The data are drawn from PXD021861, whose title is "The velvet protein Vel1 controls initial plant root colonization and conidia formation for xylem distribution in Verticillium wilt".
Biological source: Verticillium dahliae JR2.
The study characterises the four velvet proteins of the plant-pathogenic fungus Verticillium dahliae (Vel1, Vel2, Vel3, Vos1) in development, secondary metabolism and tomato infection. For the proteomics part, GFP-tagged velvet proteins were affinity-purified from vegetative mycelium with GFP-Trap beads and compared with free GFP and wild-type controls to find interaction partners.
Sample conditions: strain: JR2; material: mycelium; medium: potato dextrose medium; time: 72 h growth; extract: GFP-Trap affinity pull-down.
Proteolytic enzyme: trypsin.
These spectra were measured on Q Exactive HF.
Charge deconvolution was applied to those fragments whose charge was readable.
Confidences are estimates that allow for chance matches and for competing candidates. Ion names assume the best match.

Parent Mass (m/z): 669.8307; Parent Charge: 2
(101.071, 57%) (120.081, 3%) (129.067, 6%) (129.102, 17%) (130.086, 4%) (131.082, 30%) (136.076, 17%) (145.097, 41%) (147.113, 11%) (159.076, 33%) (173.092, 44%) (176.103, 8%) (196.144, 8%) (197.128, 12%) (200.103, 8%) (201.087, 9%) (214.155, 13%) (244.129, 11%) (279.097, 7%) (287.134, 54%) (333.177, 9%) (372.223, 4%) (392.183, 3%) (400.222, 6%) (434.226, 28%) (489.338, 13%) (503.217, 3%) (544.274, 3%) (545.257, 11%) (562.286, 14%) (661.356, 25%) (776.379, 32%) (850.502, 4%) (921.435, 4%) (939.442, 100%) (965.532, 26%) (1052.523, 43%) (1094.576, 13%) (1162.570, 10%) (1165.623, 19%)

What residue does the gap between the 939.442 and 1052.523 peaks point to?
The residue matching the gap of 113.081 is leucine or isoleucine (L/I), residue mass 113.084.

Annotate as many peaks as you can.
147.113 (y1 +K), 333.177 (y3 +GE), 434.226 (y4 +T), 562.286 (y5 +Q), 661.356 (y6 +V), 776.379 (y7 +D), 939.442 (y8 +Y), 1052.523 (y9 +I), 159.076 (b2 +SA), 287.134 (b3 +Q), 400.222 (b4 +I), 129.102 (y1-H2O), 130.086 (y1-NH3), 544.274 (y5-H2O), 545.257 (y5-NH3), 921.435 (y8-H2O), 1162.570 (y10-H2O), 131.082 (a2), 372.223 (a4), 200.103 (int AQ), 279.097 (int YD), 392.183 (int IYD), 101.071 (imm(Q)), 136.076 (imm(Y))

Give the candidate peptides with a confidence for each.
SAQIYDVQTGEK
Confidence: 99%

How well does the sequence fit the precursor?
The error is +0.4 ppm relative to the theoretical m/z of 669.8304.